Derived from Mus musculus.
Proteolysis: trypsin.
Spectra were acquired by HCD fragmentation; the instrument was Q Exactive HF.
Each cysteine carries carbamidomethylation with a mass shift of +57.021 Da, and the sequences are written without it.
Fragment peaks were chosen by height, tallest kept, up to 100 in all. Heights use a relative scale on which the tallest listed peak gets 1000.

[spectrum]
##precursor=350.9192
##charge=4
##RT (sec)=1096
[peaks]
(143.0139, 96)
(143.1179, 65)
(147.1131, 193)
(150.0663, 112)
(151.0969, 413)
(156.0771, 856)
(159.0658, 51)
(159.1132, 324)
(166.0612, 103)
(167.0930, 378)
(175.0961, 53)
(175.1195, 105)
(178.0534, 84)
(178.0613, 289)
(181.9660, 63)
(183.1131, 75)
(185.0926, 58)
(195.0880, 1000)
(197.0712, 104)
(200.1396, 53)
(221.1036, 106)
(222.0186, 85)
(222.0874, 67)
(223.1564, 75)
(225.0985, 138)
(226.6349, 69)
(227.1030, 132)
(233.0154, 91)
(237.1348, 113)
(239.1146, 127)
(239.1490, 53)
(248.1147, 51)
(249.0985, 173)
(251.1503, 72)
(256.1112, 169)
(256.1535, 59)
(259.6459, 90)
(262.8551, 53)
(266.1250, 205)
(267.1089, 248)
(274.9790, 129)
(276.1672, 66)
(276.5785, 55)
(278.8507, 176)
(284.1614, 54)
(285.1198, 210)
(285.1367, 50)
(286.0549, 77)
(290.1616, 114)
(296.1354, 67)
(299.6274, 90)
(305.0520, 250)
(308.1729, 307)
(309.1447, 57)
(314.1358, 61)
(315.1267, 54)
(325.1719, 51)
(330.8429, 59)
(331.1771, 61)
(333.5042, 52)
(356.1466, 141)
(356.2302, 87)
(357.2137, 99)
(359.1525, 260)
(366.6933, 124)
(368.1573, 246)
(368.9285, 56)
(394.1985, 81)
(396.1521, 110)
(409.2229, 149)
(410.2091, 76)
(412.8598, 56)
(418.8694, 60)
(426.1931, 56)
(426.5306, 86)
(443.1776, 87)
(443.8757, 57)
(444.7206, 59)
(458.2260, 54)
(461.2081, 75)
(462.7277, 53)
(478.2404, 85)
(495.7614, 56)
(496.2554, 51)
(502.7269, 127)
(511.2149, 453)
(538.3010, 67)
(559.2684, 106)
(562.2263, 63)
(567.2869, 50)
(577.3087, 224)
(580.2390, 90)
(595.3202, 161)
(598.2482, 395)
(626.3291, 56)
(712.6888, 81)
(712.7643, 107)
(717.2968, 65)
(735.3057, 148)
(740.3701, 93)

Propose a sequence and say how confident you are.
1) AGHLTSVHSPEEH (99%)

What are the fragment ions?
y1	156.0771
y2	285.1198
y4	511.2149
y4^2+	256.1112
y5	598.2482
y5^2+	299.6274
y6	735.3057
y6^2+	368.1573
y8^2+	461.2081
y12^3+	443.8757
b3	266.1250
b6	567.2869
y2-H2O	267.1089
y3-H2O	396.1521
y5-H2O	580.2390
y6-H2O	717.2968
y6-H2O^2+	359.1525
y9-H2O^2+	502.7269
y10-H2O^2+	559.2684
b3-H2O	248.1147
int GHL	308.1729
int SPE	314.1358
int PEE	356.1466
int GHLT	409.2229
int SPEE	443.1776

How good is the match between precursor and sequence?
The calculated m/z equals 350.9193; accordingly, the error equals -0.2 ppm.